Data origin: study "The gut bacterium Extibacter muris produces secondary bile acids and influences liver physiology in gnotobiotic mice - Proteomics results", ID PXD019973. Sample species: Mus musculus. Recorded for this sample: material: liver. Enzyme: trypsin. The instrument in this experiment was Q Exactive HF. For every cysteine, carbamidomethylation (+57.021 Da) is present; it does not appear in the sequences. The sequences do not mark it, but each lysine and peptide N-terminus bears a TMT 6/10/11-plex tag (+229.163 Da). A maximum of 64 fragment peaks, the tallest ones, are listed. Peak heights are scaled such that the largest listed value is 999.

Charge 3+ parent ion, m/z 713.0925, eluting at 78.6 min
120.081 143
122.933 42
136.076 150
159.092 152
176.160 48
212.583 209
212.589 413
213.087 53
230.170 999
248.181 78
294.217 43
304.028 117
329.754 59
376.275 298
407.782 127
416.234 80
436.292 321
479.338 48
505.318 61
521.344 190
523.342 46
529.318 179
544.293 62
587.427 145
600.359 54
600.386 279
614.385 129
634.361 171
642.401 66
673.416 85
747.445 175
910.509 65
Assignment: KVQGIGWYLEEK - confident, 99%
Modified residues: only the fixed ones
Theoretical neutral mass: 2136.2552 Da
Intensity explained: 59%
Bond coverage: 9 of 11
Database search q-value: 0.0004
From protein: Formimidoyltransferase-cyclodeaminase (Ftcd, Q91XD4)
Position in protein: 218-229
Precursor neutral mass: 2136.256 Da
Peak identities: y1 +K at 376.275, y2 +E at 505.318, y3 +E at 634.361, y4 +L at 747.445, y5 +Y at 910.509, b1 +K at 587.427, b1^2 at 294.217, b3^2 +VQ at 407.782, b4^2 +G at 436.292, b6^2 +IG at 521.344, b7^2 +W at 614.385, immonium Y at 136.076, immonium W at 159.092, whole tag at 230.170